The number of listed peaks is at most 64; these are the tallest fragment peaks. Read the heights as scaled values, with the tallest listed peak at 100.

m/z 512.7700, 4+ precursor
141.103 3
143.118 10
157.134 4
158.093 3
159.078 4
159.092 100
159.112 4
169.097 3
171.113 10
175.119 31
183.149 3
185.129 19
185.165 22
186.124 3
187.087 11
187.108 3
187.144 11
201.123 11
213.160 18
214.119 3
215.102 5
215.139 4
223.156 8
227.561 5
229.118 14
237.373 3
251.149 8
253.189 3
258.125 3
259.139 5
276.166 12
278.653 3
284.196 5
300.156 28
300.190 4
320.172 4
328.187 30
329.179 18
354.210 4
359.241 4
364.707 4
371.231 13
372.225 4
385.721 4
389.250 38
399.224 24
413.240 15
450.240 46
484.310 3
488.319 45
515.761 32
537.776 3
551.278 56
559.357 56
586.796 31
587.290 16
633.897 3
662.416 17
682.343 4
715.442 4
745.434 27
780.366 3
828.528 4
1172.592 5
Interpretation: HIAPHTLEMAAMWAVLTR
Match confidence: very strong
Protein match: PrkA protein (prkA, Q1D060)
Location: 395-412
Taxon: Myxococcus xanthus
Precursor neutral mass: 2047.051 Da
Residues whose order the peaks leave open: H1-I2, A3-H5
Assignments: 175.119 is y(1), 276.166 is y(2), 389.250 is y(3), 488.319 is y(4), 559.357 is y(5), 745.434 is y(6), 251.149 is b(2), 278.653 is b(5) 2+, 329.179 is b(6) 2+, 385.721 is b(7) 2+, 450.240 is b(8) 2+, 515.761 is b(9) 2+, 551.278 is b(10) 2+, 1172.592 is b(11), 586.796 is b(11) 2+, 158.093 is y(1)-NH3, 259.139 is y(2)-NH3, 372.225 is y(3)-NH3, 186.124 is y(3)-H2O 2+, 364.707 is y(6)-NH3 2+, 320.172 is b(6)-H2O 2+, 223.156 is a(2), 141.103 is int(AP-CO), 143.118 is int(AV-CO), 157.134 is int(IA-CO), 169.097 is int(AP), 171.113 is int(AV), 185.129 is int(IA), 185.165 is int(VL-CO), 187.144 is int(TL-CO), 213.160 is int(VL), 215.139 is int(TL), 258.125 is int(WA), 284.196 is int(AVL), 159.092 is immonium W

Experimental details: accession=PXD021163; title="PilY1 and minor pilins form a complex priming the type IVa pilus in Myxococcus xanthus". Sample source (organism): Myxococcus xanthus DK 1622. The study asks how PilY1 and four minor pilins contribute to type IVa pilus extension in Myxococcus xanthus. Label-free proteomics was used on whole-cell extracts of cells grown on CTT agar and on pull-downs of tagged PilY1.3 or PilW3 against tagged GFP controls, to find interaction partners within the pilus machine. Recorded for this sample: strain: DK1622 derivative. Protease used: trypsin. Instrument = Q Exactive.